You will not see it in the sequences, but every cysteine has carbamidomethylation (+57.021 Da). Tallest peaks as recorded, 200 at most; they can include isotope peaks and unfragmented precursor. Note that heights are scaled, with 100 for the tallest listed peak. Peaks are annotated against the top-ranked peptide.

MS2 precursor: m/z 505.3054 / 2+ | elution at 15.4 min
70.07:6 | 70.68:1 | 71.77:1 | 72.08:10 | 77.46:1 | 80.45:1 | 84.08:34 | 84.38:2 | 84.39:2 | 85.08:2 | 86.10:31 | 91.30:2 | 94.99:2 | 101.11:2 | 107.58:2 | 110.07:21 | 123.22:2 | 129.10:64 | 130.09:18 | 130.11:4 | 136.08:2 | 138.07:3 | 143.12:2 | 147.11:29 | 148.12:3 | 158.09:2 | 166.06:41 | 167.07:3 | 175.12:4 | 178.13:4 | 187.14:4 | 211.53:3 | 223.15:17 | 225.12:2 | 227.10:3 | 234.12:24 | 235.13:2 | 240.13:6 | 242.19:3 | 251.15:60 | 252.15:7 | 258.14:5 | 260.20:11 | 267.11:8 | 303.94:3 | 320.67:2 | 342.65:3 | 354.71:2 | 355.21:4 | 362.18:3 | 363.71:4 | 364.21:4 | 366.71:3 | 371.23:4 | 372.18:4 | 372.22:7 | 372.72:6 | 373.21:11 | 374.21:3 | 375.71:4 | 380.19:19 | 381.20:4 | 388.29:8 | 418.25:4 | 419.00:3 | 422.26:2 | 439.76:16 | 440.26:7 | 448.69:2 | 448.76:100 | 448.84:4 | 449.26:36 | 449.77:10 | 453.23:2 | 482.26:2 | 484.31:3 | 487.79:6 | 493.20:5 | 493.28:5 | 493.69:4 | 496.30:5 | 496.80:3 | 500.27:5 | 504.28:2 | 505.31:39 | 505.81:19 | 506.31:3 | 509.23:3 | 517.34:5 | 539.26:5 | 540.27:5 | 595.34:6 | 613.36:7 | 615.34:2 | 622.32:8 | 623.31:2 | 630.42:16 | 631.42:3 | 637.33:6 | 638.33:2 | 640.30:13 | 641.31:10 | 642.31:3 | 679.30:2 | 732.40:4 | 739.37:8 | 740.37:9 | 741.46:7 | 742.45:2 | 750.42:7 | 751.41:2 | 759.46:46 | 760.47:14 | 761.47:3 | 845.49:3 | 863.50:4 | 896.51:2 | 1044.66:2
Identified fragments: y1 +K = 147.11 | y2 +I = 260.20 | y3 +K = 388.29 | y4 +E = 517.34 | y5 +L = 630.42 | y6 +E = 759.46 | y7 +H = 896.51 | y7++ = 448.76 | b2 +IH = 251.15 | b3 +E = 380.19 | b4 +L = 493.28 | b5 +E = 622.32 | b6 +K = 750.42 | b6++ = 375.71 | b7 +I = 863.50 | y1-H2O = 129.10 | y1-NH3 = 130.09 | y2-H2O = 242.19 | y6-H2O++ = 371.23 | y7-H2O++ = 439.76 | b3-H2O = 362.18 | b6-H2O = 732.40 | b6-H2O++ = 366.71 | b7-H2O = 845.49 | a2 = 223.15 | p-H2O++ = 496.30 | p++ = 505.31 | internal EK-H2O = 240.13 | internal EK = 258.14 | internal HE = 267.11 | internal ELE = 372.18 | internal LEKI = 484.31 | internal ELEK = 500.27 | internal HELE = 509.23 | immonium K-NH3 = 84.08 | immonium L/I = 86.10 | immonium K = 101.11 | immonium H = 110.07 | immonium K-NH3 M+1 = 85.08 | y1-H2O M+1 = 130.11 | y1 M+1 = 148.12 | b2 M+1 = 252.15 | b3 M+1 = 381.20 | y7-H2O++ M+1 = 440.26 | y7++ M+1 = 449.26 | y7++ M+2 = 449.77 | p-H2O++ M+1 = 496.80 | p++ M+1 = 505.81 | p++ M+2 = 506.31 | y5 M+1 = 631.42 | y6 M+1 = 760.47 | y6 M+2 = 761.47
First choice: IHELEKIK
Estimated confidence: 99%
Modifications: none
Monoisotopic mass: 1008.5968 Da
Intensity explained: 71%
Bond coverage: 7 of 7
Neutral mass: 1008.596 Da

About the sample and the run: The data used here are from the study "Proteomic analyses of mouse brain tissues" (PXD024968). Sample origin: Mus musculus. Cleavage enzyme: trypsin. Spectra were recorded on Q Exactive HF using HCD fragmentation.